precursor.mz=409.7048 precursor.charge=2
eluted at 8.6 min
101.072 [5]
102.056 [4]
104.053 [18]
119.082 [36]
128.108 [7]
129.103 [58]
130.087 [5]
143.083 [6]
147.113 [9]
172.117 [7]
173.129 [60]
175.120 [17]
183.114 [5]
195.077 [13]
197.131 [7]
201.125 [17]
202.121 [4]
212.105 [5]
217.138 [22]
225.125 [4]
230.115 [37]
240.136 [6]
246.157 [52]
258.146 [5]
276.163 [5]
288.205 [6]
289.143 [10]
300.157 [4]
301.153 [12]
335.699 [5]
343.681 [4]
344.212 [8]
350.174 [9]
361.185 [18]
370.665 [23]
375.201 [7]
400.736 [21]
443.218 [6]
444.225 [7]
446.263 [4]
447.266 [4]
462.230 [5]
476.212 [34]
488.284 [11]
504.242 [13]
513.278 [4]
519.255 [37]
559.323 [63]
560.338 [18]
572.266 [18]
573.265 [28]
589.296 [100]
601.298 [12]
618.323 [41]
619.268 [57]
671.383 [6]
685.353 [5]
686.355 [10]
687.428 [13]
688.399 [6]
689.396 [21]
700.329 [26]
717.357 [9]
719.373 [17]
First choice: TQLDDAR
Est. probability: 99%
Could also be: n/a
Elemental formula: C32H55N11O14 | Theoretical neutral mass: 817.3930 Da | Precursor error: +2.5 ppm | Bonds covered: 6 of 6 | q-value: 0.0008 | From protein: DUF748 domain-containing protein (DVU_0961, Q72DG8) | Residues: 811-817 | Organism: Nitratidesulfovibrio vulgaris | Measured neutral mass: 817.395 Da | Order not fixed by the main ion series: none
Peak labels: y1 (175.120) | y2 (246.157) | y3 (361.185) | y4 (476.212) | y5 (589.296) | y6 (717.357) | b2 (230.115) | y5-NH3 (572.266) | y6-NH3 (700.329) | y6-H2O^2 (350.174) | b2-H2O (212.105) | a2 (202.121) | imm. Q (101.072)

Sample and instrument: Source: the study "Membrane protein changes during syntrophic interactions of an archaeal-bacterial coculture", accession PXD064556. Species in the dataset: Nitratidesulfovibrio vulgaris str. Hildenborough and Methanococcus maripaludis S2. Protein cleavage by trypsin. Run on Orbitrap Exploris 480, fragmented with HCD.